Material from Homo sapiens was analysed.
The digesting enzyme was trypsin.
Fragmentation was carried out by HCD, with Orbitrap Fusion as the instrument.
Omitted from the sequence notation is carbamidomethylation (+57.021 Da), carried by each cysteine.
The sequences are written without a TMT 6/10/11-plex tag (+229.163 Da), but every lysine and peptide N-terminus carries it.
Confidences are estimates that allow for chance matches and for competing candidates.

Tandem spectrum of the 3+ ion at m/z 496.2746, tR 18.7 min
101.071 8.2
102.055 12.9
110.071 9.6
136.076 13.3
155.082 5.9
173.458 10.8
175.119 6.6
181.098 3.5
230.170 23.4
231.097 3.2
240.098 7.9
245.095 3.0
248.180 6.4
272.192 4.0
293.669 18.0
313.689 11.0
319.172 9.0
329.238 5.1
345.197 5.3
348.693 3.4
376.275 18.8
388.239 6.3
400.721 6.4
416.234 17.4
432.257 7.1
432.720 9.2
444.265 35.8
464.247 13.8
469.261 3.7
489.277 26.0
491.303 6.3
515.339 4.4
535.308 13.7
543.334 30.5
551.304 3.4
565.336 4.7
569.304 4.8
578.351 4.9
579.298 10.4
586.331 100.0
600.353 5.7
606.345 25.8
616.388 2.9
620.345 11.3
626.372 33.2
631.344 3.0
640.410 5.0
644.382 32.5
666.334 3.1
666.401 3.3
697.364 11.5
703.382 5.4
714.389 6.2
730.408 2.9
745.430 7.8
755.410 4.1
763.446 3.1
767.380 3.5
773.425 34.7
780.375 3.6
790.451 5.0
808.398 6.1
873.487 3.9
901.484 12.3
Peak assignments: 175.119 -> y1+, 319.172 -> y3+, 432.257 -> y4+, 489.277 -> y5+, 586.331 -> y6+, 293.669 -> y6++, 714.389 -> y7+, 329.238 -> b1+, 444.265 -> b2+, 543.334 -> b3+, 644.382 -> b4+, 773.425 -> b5+, 901.484 -> b6+, 569.304 -> y6-NH3+, 697.364 -> y7-NH3+, 348.693 -> y7-H2O++, 626.372 -> b4-H2O+, 755.410 -> b5-H2O+, 515.339 -> a3+, 616.388 -> a4+, 745.430 -> a5+, 873.487 -> a6+, 155.082 -> int(PG), 231.097 -> int(TE), 101.071 -> imm(Q), 102.055 -> imm(E), 230.170 -> intact tag
Candidates:
- VDVTEQPGLSGR, confident
Mods: only the fixed ones
Molecular formula: C60[13C]4H108N17[15N]O22
Backbone bonds with an ion: 10 of 11
Protein: Thioredoxin-related transmembrane protein 1 (TMX1, Q9H3N1)
Position in protein: 83-94
Organism: Homo sapiens
Neutral mass: 1485.802 Da
Stretches of unproven order: S10-G11